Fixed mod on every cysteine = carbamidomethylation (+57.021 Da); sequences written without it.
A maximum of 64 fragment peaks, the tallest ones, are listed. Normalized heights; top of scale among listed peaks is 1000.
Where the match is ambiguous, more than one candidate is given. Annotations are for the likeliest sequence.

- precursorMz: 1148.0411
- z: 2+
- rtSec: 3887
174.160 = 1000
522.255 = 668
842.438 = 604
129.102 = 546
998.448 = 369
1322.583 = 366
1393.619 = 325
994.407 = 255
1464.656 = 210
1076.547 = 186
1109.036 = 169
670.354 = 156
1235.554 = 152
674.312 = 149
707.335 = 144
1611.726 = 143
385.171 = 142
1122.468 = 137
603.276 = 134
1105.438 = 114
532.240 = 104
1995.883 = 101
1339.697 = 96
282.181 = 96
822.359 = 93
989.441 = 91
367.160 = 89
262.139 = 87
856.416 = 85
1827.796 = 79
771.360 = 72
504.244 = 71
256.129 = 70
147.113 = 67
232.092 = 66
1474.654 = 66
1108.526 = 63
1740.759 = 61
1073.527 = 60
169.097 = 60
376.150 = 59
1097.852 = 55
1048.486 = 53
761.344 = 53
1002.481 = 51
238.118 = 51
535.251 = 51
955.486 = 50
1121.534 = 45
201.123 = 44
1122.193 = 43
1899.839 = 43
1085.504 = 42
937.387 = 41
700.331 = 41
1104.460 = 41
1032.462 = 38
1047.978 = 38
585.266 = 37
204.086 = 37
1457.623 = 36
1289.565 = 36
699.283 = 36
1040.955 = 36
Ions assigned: y1-H2O at 129.102, y1 at 147.113, int PA at 169.097, b2 at 201.123, int PAS-H2O at 238.118, int PAS at 256.129, y2 at 262.139, b3-H2O at 282.181, int PYD at 376.150, int PASE at 385.171, y4-H2O at 504.244, y4 at 522.255, int PASEF at 532.240, int PASEFA at 603.276, y6 at 707.335, y7 at 822.359, y8 at 937.387, b10-H2O at 955.486, y19-H2O^2 at 989.441, y9 at 994.407, y19^2 at 998.448, y20^2 at 1047.978, y20^2 M+1 at 1048.486, y10-H2O at 1104.460, y10-NH3 at 1105.438, y10 at 1122.468, y11 at 1235.554, y12 at 1322.583, y13 at 1393.619, y14 at 1464.656, y15 at 1611.726, y16 at 1740.759, y17 at 1827.796, y19 at 1995.883
Best hit: ISVPASEFAASLQGDDGQPYDK
Probability correct: 99%
Modified residues: none
Chemical formula: C100H151N25O37
Theoretical neutral mass: 2294.0703 Da
Matched intensity: 59%
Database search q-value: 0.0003
Species: Candida albicans
Neutral mass: 2294.068 Da
Order not shown by the fragments: I1-S2, P4-A5, G17-Q18, P19-Y20

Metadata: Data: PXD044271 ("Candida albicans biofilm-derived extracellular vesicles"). The sample was prepared from Candida albicans. The sample: strain: SC5314; material: biofilm-derived extracellular vesicles; medium: RPMI 1640 with HEPES; time: 48 h biofilm growth. The protein sample was treated with trypsin for digestion. Note that the instrument was Q Exactive HF.